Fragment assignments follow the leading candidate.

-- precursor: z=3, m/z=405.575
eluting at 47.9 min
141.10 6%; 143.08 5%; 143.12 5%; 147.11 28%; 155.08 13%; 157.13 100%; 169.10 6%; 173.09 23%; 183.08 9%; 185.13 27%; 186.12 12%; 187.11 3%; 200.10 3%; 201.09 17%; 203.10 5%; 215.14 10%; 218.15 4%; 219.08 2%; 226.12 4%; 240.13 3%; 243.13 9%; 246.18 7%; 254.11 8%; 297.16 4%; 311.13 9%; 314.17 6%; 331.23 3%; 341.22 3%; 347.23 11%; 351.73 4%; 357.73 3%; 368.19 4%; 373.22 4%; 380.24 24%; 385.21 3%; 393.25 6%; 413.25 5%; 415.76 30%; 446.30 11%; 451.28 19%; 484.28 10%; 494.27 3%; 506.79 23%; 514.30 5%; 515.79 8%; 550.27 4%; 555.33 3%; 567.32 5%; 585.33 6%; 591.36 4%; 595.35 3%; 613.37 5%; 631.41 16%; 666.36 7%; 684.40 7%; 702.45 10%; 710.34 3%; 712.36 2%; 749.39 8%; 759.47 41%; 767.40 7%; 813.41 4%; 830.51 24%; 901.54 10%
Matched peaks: int AA 143.08, y1 147.11, a2 157.13, int EA-CO 173.09, int EA-H2O 183.08, b2 185.13, int AAG 200.10, int EA 201.09, y4-NH3²⁺ 215.14, int LE 243.13, y2 246.18, b3 314.17, y3 347.23, y6²⁺ 351.73, y7²⁺ 380.24, int GAK(+57.02)V 413.25, y8²⁺ 415.76, y4 446.30, y9²⁺ 451.28, y10-H2O²⁺ 506.79, y10²⁺ 515.79, y5 631.41, y6 702.45, y7 759.47, y8 830.51, y9 901.54
Proposed peptide: ALEAAGAK(+57.02)VTVK [fairly high]
Modifications: carbamidomethylation on K8; Elemental formula: C53H95N15O17; Calculated monoisotopic mass: 1213.7030 Da; Matched intensity: 71%; Bonds covered: 10 of 11; Protein match: Large ribosomal subunit protein bL12 (rplL, Q6MJ06); Residues: 111-122; Residues the ladder does not order: A1-L2

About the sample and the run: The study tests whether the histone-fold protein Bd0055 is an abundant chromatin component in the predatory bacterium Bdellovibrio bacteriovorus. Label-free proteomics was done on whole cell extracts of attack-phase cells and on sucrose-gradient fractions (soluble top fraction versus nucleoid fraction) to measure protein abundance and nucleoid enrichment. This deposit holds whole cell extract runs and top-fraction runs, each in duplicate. Recorded for this sample: organism: Bdellovibrio bacteriovorus; material: cells; extract: whole cell extract; method: Q Exactive, HCD, 120 min gradient. Digested with trypsin. Ions fragmented via HCD.